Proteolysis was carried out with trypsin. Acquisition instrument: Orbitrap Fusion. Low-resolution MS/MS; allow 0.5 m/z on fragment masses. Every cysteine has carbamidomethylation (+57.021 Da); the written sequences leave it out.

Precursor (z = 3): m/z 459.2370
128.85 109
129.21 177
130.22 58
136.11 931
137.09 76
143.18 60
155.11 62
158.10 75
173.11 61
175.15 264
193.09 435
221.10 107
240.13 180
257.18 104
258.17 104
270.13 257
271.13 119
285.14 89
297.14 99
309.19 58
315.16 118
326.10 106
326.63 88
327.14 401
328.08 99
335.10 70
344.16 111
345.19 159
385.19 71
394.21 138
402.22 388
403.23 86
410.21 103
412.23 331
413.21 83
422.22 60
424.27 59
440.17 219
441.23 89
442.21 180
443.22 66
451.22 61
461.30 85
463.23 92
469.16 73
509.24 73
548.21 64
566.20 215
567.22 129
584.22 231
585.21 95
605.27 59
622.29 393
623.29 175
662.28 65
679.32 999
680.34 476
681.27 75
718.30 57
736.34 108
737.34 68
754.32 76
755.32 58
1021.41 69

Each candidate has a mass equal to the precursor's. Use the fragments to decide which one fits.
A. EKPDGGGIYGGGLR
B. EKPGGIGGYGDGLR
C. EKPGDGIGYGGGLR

C = EKPGDGIGYGGGLR. b and y ions that find a matching peak: 10 for A, 10 for B and 12 for C.

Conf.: 0.99
Peak assignments:
y7 679.32
immonium Y 136.11
y7 13C 680.34
a3 or y3-H2O 327.14
y6 622.29
y4 402.22
b4 412.23
y1 175.15
y2-H2O 270.13
b6 584.22
b6-H2O 566.20
b2-H2O 240.13
y5-NH3 442.21
y6 13C 623.29
y3 345.19
b4-H2O 394.21
b8-H2O 736.34
b6 13C 585.21
y4 13C 403.23
b4 13C 413.21
b8 754.32
y1-NH3 158.10
b5-H2O 509.24
y4-NH3 385.19
y11 1021.41
y5-NH3 13C 443.22
y7-NH3 662.28
y3++ 173.11
y6-NH3 605.27